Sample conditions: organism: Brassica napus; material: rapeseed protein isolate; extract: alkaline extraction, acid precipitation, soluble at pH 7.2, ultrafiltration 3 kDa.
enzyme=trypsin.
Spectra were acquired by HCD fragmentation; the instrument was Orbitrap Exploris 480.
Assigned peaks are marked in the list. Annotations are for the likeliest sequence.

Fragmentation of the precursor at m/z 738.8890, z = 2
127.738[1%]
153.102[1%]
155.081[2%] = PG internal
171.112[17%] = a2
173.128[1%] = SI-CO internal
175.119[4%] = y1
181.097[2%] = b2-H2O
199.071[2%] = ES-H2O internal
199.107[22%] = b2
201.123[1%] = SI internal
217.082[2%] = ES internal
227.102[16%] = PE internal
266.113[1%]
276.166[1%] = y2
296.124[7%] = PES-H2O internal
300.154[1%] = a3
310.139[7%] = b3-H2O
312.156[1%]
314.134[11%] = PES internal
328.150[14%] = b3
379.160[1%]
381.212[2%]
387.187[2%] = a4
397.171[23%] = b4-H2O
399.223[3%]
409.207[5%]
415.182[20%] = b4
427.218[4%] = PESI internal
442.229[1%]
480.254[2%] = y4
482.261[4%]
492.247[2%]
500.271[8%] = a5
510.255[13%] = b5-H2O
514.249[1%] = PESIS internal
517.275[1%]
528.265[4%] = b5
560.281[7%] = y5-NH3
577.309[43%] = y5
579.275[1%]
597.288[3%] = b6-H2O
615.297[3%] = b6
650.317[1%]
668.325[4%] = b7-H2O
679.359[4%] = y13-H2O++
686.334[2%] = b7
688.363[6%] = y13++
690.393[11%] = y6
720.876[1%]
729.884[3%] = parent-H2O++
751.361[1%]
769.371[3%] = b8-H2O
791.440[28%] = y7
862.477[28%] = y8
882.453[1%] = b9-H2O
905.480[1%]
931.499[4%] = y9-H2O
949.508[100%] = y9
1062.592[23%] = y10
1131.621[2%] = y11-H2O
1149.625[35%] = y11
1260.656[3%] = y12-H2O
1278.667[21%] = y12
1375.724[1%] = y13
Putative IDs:
- TPESISATLPGFTR - 99%
Mods: none | Chemical formula: C65H105N17O22 | Calculated mass: 1475.7620 Da | Mass error: +1.0 ppm | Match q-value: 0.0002 | Precursor neutral mass: 1475.763 Da | Order not fixed by the main ion series: G11-F12